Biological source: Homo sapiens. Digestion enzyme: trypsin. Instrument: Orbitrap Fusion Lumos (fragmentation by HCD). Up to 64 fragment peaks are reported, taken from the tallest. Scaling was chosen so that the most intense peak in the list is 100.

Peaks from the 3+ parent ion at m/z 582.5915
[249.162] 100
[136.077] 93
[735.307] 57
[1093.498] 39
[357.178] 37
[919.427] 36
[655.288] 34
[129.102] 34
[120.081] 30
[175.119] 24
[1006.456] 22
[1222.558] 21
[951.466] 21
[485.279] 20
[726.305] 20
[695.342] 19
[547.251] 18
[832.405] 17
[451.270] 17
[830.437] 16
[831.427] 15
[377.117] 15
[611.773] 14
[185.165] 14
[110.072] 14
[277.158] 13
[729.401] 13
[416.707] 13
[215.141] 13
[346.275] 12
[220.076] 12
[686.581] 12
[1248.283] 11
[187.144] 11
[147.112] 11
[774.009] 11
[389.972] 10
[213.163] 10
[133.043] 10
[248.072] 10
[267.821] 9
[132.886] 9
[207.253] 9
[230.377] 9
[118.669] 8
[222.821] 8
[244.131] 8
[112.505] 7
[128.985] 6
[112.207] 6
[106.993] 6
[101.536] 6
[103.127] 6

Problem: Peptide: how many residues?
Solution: Number of residues: 14.

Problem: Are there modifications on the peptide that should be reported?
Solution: Yes, as follows: carbamidomethylation on C3.

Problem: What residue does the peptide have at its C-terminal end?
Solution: That is arginine (R).

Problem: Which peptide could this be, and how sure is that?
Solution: YIC(+57.02)SESSSHEDYIR
ID confidence: 99%

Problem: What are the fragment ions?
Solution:
110.072  Imm-H
133.043  Imm-C(cam)
136.077  Imm-Y
175.119  y1
220.076  internal C(+57.02)S-CO
248.072  internal C(+57.02)S
249.162  a2
277.158  b2
377.117  internal C(+57.02)SE
416.707  y6^2+
451.270  y3
547.251  y9^2+
611.773  y10^2+
655.288  y11^2+
695.342  y5
726.305  y12-H2O^2+
735.307  y12^2+
832.405  y6
919.427  y7
1006.456  y8
1093.498  y9
1222.558  y10

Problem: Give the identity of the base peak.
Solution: m/z 249.162 = a2; the first 2 residues (YI), charge 1+, minus CO.

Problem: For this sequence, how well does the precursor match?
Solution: Expected m/z 582.5860; deviation +9.4 ppm.